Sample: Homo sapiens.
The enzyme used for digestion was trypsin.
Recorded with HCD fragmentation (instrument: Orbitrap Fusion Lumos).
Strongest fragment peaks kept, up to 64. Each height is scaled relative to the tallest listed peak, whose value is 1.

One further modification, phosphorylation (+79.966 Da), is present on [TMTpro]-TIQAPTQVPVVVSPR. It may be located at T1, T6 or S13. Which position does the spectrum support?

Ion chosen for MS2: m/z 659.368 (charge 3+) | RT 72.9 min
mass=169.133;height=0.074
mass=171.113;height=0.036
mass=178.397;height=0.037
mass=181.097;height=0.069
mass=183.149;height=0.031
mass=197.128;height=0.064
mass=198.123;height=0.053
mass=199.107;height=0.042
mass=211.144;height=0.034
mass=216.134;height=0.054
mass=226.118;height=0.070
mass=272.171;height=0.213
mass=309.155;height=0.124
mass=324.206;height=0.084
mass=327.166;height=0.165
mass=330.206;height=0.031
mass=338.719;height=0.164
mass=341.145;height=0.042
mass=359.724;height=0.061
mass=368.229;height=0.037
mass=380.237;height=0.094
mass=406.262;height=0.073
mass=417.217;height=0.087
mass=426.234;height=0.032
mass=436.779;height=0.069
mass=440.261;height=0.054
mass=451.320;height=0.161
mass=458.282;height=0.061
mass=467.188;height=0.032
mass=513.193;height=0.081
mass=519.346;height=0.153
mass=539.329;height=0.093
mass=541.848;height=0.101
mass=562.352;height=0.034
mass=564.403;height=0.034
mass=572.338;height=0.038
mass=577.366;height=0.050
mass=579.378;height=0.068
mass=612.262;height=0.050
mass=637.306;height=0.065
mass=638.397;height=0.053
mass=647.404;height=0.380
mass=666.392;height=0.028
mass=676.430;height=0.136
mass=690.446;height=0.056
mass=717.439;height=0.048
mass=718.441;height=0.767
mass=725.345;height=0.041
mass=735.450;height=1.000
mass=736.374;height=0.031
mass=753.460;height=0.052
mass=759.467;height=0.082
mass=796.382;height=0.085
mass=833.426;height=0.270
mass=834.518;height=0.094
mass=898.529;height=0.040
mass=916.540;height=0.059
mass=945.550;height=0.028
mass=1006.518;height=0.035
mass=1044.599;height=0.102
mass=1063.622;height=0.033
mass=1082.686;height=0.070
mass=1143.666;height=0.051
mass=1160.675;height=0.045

It is on S13, making the peptide [TMTpro]-TIQAPTQVPVVVS[Phospho]PR. The ions y7++ at 417.217, y7+ at 833.426 and b7+ at 1044.599 fit S13 and not T6. Looking at b3+ at 647.404, b4+ at 718.441 and y7+ at 833.426, the match is with S13, not with T1.

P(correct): 99%
Fragment matches:
169.133 → int. VP-CO
171.113 → int. PT-CO
181.097 → int. PT-H2O
197.128 → int. VP
199.107 → int. PT
272.171 → y2+
309.155 → int. PTQ-H2O
327.166 → int. PTQ
368.229 → y7-H3PO4++
406.262 → b1+
417.217 → y7++
426.234 → int. PTQV
440.261 → y4-H3PO4+
519.346 → b2+
539.329 → y5-H3PO4+
637.306 → y5+
638.397 → y6-H3PO4+
647.404 → b3+
690.446 → a4+
718.441 → b4+
735.450 → y7-H3PO4+
736.374 → y6+
833.426 → y7+
834.518 → y8-H3PO4+
898.529 → b6-H2O+
916.540 → b6+
1044.599 → b7+
1063.622 → y10-H3PO4+
1143.666 → b8+
1160.675 → y11-H3PO4+